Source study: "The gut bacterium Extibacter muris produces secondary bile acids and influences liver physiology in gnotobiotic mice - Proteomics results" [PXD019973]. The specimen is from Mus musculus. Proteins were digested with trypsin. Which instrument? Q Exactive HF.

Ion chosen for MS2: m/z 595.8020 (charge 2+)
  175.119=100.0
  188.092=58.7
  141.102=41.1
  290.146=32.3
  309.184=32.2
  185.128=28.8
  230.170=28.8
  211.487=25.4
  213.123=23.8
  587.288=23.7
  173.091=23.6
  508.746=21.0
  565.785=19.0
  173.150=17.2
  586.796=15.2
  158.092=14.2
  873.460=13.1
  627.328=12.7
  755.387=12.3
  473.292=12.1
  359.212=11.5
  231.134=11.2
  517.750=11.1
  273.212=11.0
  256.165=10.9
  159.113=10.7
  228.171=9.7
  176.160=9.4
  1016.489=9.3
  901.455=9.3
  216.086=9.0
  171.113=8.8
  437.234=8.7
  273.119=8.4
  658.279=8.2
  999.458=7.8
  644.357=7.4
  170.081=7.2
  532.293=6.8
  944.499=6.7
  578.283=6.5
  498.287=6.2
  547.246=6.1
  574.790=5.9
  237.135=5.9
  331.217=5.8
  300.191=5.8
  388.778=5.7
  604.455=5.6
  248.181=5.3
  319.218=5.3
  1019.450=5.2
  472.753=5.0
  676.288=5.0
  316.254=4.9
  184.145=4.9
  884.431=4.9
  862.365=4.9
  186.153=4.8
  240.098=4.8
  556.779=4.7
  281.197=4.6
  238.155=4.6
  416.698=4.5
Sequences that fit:
* [+229.1629]-EREQEDR | 0.99
Modifications: a TMT 6/10/11-plex tag on the N-terminus | Formula: C44[13C]4H80N15[15N]O19 | Explained intensity: 42% | Organism: Mus musculus | Measured neutral mass: 1189.589 Da | Order not fixed by the main ion series: Q4-E5
Interpreted peaks:
y1-NH3	158.09
y1	175.12
tag ion	230.17
y2-NH3	273.12
y2	290.15
a1	331.22
b1	359.21
y6++	416.70
b2-NH3	498.29
b6++	508.75
y4	547.25
precursor-H2O++	586.80
precursor-NH3++	587.29
b3-NH3	627.33
b3	644.36
y5-H2O	658.28
y5	676.29
b4-NH3	755.39
a5	873.46
b5-NH3	884.43
b5	901.46
b6-NH3	999.46
b6	1016.49